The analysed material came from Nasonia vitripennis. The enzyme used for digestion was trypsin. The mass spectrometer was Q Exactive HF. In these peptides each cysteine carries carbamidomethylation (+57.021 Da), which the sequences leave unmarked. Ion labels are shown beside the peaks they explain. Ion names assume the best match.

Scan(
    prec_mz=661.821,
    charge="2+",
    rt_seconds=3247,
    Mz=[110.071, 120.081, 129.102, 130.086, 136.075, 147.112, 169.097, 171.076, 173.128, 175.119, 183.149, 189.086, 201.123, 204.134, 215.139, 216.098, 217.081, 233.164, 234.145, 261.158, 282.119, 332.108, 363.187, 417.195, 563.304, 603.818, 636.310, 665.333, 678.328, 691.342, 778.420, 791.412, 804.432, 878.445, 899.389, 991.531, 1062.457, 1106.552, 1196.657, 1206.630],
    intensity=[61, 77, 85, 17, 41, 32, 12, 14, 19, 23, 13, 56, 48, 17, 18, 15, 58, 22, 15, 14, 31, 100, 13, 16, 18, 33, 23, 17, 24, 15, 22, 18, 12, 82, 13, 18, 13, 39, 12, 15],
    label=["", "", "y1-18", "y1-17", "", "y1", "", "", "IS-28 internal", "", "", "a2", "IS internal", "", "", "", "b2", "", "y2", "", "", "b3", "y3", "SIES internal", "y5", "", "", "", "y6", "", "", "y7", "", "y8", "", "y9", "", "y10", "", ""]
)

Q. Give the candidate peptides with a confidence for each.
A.
1. SEDISLDSIESK - 99%

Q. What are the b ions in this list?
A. b2 and b3.

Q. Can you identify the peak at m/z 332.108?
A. The signal at m/z 332.108 corresponds to b3, namely the first 3 residues (SED), charge 1+.

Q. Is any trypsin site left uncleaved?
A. Zero.

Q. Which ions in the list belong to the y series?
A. y1, y2, y3, y5, y6, y7, y8, y9 and y10.